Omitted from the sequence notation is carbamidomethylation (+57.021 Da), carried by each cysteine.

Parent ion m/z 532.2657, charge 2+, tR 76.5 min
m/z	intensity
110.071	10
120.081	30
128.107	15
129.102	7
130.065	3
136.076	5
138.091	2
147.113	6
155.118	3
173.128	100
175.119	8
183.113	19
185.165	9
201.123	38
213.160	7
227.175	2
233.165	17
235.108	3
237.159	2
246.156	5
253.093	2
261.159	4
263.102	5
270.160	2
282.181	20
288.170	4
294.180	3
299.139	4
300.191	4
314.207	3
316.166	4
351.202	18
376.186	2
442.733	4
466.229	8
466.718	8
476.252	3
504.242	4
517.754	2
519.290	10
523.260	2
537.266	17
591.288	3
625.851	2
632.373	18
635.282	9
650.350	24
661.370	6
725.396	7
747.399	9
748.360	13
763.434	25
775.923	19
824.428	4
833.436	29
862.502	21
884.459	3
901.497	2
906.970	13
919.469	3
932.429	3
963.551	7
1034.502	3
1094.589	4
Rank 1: LW[+15.9949]LMEEAR [probable]
PTMs: oxidation on W2 | Molecular formula: C47H74N12O14S | Theoretical neutral mass: 1062.5168 Da | Precursor mass error: +0.0 ppm | Intensity explained: 9% | Bonds covered: 5 of 7 | Order taken from the database: L1-W2
Peak identities: 175.119 (y1), 246.156 (y2), 288.170 (a2), 316.166 (b2), 466.718 (y7-18^2), 504.242 (y4), 523.260 (p-18^2), 635.282 (y5), 748.360 (y6), 932.429 (y7-18)
Likely also present: VTVLIADGFK (2+), giving 147.113 (y1), 201.123 (b2), 294.180 (y2), 300.191 (b3), 351.202 (y3), 466.229 (y4), 537.266 (y5), 650.350 (y6), 763.434 (y7), 862.502 (y8), 963.551 (y9)

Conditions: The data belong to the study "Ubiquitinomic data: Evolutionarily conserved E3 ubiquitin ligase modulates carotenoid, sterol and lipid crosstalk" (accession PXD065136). The sample derives from Phaffia rhodozyma. The sample: strain: CBS 6938; material: cells; time: 12 h culture; extract: K-ε-GG ubiquitin remnant peptide enrichment. The proteins underwent trypsin digestion. Mass spectrometer: Q Exactive HF-X. Fragmentation method: HCD.